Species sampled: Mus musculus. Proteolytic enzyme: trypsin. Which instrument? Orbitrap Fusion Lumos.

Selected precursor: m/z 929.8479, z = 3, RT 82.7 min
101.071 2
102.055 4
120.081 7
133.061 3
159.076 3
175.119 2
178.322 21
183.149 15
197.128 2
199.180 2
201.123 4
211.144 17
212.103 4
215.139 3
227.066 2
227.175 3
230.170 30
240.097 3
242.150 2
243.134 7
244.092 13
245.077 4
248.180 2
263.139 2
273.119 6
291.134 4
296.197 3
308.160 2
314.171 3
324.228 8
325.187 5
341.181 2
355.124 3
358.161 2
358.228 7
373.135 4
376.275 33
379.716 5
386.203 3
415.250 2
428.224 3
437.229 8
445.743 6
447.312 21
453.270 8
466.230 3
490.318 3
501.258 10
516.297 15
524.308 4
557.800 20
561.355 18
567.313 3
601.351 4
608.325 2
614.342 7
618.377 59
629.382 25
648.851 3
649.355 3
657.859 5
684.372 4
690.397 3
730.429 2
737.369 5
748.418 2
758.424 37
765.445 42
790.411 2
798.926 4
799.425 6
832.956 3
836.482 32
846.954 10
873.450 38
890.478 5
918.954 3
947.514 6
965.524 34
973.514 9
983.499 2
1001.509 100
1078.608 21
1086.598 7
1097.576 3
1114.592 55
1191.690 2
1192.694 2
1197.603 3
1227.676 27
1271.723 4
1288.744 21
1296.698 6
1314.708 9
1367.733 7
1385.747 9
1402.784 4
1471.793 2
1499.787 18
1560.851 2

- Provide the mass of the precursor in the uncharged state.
  In daltons, 2786.522, from (m/z − 1.00728) × 3.

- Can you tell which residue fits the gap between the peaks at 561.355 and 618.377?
  Observed 57.022, residue mass 57.021, matched to glycine (G).

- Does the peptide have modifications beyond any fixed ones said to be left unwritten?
  Yes: a TMT 6/10/11-plex tag on the N-terminus and a TMT 6/10/11-plex tag on K22.

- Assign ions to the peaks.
  y1 +K[+229.1629] 376.275; y2 +A 447.312; y3 +N 561.355; y4 +G 618.377; y5 +F 765.445; y6 +A 836.482; y7 +E 965.524; y8 +L 1078.608; y9 +L 1191.690; y10 +P 1288.744; y11 +N 1402.784; y13 +SA 1560.851; b1 +[+229.1629]-Q 358.228; b2 +G 415.250; b3 +T 516.297; b4 +L 629.382; b5 +E 758.424; b6 +D 873.450; b7 +Q 1001.509; b8 +I 1114.592; b9 +I 1227.676; b10 +S 1314.708; b11 +A 1385.747; b12 +N 1499.787; y4-NH3 601.351; y5-NH3 748.418; y7-H2O 947.514; y10-NH3 1271.723; b7-H2O 983.499; b8-NH3 1097.576; b10-H2O 1296.698; b11-H2O 1367.733; a5 730.429; a7 973.514; a8 1086.598; a12 1471.793; internal-GT 159.076; internal-PL-CO 183.149; internal-TL-H2O 197.128; internal-II-CO 199.180; internal-IS 201.123; internal-PL 211.144; internal-NP 212.103; internal-TL 215.139; internal-ED-H2O 227.066; internal-II 227.175; internal-QI 242.150; internal-LE 243.134; internal-DQ 244.092; internal-ED 245.077; internal-SAN 273.119; internal-LEA 314.171; internal-PLL 324.228; internal-NPL 325.187; internal-EDQ-H2O 355.124; internal-LED 358.161; internal-EDQ 373.135; internal-ISAN 386.203; internal-PLLE 453.270; internal-PLLEA 524.308; imm Q 101.071; imm E 102.055; imm F 120.081; whole tag 230.170; y9+i 1192.694

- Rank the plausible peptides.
  [+229.1629]-QGTLEDQIISANPLLEAFGNAK[+229.1629]
Confidence: near certain, 99%

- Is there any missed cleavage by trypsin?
  None.

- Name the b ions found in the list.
  b1, b2, b3, b4, b5, b6, b7, b8, b9, b10, b11 and b12.

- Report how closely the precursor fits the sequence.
  Taking 929.8479 as the calculated m/z, the error equals 0.0 ppm.

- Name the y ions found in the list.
  y1, y2, y3, y4, y5, y6, y7, y8, y9, y10, y11 and y13.